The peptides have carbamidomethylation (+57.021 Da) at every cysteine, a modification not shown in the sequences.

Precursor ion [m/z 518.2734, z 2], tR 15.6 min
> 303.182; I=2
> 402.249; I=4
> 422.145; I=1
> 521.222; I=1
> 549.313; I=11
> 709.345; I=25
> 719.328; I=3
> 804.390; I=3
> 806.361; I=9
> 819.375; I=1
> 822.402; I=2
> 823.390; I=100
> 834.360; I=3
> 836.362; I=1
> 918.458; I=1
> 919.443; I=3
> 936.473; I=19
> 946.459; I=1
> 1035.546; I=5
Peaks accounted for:
mz,ion
303.182,y2
402.249,y3
549.313,y4
709.345,y5
823.390,y6
936.473,y7
806.361,y6-17
919.443,y7-17
1035.546,precursor
521.222,internal NCFV
Interpretation: VINCFVQR [almost certain]
PTMs: only the fixed ones
Molecular formula: C45H74N14O12S
Theoretical neutral mass: 1034.5331 Da
Matched intensity: 91%
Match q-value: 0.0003
Neutral mass: 1034.532 Da
Order not fixed by the main ion series: Q7-R8

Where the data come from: This one is from Phytophthora nicotianae. Sample details: material: zoospore cell body membrane fraction; time: zoospore stage; medium: V8 liquid medium, then 2% water agar for 7 days, zoospores released in water; extract: membrane-enriched (Mem-PER), SDS-PAGE gel band in-gel tryptic digest. Proteins were subjected to digestion with trypsin. Acquired on timsTOF Pro.